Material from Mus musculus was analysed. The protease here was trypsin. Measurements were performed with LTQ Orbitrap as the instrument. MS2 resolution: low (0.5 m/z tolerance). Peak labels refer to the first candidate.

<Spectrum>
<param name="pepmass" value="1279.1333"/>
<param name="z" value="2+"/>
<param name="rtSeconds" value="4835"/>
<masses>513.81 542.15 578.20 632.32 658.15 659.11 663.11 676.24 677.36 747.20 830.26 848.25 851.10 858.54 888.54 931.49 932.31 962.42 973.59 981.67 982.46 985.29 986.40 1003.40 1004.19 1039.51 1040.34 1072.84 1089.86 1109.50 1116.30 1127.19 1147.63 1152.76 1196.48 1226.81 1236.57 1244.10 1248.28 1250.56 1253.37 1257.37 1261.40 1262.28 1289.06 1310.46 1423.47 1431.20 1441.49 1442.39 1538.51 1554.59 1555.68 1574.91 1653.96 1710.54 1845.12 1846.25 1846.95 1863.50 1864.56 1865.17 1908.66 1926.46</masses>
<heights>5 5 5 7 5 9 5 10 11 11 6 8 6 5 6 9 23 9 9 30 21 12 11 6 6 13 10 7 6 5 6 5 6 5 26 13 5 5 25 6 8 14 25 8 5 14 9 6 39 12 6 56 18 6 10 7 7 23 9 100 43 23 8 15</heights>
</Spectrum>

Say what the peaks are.
y5+ = 632.32, y6+ = 747.20, y7+ = 848.25, y8+ = 962.42, y9+ = 1109.50, y10+ = 1196.48, y11+ = 1310.46, y12+ = 1441.49, y13+ = 1554.59, y16++ = 932.31, y17++ = 981.67, y18++ = 1039.51, y19++ = 1089.86, b9+ = 1003.40, b10+ = 1116.30, y7-H2O+ = 830.26, y12-H2O+ = 1423.47, b5-NH3+ = 578.20, b6-H2O+ = 676.24, b9-H2O+ = 985.29, b17-NH3+ = 1908.66, y12+ 13C = 1442.39, y13+ 13C = 1555.68

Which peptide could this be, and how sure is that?
1. TYNTDVPLVLMNSFNTDEDTK(+6.02)K(+6.02)	0.99

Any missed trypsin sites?
No missed cleavages.